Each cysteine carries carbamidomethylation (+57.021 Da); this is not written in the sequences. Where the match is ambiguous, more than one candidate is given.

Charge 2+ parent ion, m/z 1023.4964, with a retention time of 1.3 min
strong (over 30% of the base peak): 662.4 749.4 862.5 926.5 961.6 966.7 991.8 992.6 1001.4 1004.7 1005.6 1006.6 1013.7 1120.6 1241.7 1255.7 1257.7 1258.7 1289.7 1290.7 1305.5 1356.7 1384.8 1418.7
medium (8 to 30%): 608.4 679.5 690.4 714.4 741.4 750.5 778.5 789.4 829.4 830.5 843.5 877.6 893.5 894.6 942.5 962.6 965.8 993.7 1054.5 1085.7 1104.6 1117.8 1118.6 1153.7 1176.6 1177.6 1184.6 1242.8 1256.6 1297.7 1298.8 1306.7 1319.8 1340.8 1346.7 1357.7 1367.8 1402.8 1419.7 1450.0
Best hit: AIEEGKLESFVTEFYQR
ID confidence: very likely
Next best: none in contention
Mods: none | Elemental formula: C93H140N22O30 | Explained intensity: 13% | Backbone bonds with an ion: 5 of 16 | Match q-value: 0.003
Fragment matches: {"b7": 741.4, "y6": 843.5, "y7": 942.5, "b10": 1104.6, "y9": 1176.6, "y9 isotope": 1177.6, "y10": 1305.5, "y10 isotope": 1306.7, "y11": 1418.7, "y11 isotope": 1419.7}

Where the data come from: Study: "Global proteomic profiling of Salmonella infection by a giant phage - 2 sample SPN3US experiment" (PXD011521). For digestion, trypsin was used. Data were collected on LTQ Orbitrap Velos. Fragment tolerance: 0.5 m/z.